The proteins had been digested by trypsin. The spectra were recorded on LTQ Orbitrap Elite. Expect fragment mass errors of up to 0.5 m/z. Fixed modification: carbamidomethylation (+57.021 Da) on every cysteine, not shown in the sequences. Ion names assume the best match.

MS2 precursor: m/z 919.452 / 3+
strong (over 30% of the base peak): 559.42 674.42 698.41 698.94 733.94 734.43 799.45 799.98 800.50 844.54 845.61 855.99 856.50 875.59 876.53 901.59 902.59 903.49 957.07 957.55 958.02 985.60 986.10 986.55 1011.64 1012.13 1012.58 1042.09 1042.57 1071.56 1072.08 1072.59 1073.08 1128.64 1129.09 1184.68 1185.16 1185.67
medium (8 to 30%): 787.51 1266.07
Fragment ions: 559.42: y5, 674.42: y6 +D, 787.51: y7 +I, 844.54: y8 +G, 1012.58: y19^2+, 698.41: b13^2+, 733.94: b14^2+ +A, 799.45: b15^2+ +M, 855.99: b16^2+ +L, 957.07: b18^2+ +MA, 985.60: b19^2+ +G, 1042.09: b20^2+ +I, 1184.68: b23^2+ +DGI, 845.61: y8 13C
Best hit: FPDSTANPYLAFAAMLMAGIDGIQNK, probability 0.60; something unlisted, probability 0.40
Measured neutral mass: 2755.334 Da